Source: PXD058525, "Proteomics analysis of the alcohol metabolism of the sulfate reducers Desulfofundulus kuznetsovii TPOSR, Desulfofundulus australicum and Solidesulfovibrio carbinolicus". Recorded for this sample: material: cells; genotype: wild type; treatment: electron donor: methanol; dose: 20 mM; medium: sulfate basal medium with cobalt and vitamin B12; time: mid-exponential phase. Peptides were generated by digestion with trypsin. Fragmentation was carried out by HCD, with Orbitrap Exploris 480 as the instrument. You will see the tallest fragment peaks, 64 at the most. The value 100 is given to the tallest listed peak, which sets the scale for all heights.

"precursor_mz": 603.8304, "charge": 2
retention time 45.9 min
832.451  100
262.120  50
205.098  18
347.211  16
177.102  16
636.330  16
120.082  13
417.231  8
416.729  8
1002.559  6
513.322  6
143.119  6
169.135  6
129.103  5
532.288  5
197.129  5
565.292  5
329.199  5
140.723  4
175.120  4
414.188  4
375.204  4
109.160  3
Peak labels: imm. F at 120.082, int(PV-28) at 169.135, y1 at 175.120, a2 at 177.102, int(PV) at 197.129, b2 at 205.098, b3 at 262.120, a4 at 347.211, b4 at 375.204, y7^2 at 416.729, y7^2+i at 417.231, y4 at 565.292, y5 at 636.330, y7 at 832.451, y9 at 1002.559
Peptide: GFGLPVAGWFR (99%)
Mods: none
Share of listed intensity explained: 88%
Bond coverage: 6 of 10
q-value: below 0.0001
Source protein: asparagine synthase (glutamine-hydrolyzing) (asnB, A0A4P6HG57)
Residues: 566-576
Residues the ladder does not order: G1-F2, P5-V6, G8-F10